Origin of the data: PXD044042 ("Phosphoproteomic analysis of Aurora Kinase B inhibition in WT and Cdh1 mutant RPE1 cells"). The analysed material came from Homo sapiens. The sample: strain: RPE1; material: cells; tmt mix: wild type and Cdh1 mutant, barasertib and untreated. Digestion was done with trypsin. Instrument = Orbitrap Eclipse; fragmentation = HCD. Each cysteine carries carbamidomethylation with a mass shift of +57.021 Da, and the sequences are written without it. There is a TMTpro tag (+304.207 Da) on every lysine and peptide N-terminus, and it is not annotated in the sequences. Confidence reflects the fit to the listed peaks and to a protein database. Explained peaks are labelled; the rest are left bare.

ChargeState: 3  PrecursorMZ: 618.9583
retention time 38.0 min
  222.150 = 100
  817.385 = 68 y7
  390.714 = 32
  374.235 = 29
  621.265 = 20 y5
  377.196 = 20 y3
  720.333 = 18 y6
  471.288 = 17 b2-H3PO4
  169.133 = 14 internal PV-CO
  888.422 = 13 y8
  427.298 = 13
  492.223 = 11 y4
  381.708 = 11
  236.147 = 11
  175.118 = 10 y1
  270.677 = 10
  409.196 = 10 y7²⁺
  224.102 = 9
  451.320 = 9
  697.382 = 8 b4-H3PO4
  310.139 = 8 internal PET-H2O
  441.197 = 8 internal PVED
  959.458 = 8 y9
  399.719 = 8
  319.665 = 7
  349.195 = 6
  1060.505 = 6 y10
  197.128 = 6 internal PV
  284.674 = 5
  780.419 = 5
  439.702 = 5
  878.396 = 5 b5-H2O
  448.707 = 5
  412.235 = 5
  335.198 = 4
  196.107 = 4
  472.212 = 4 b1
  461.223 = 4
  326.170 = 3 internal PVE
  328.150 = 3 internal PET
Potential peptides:
#1 S(+79.97)PPETAAPVEDMAR: 99%
Matched intensity: 48%; Cleavages seen: 10 of 13; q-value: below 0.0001; Precursor neutral mass: 1853.853 Da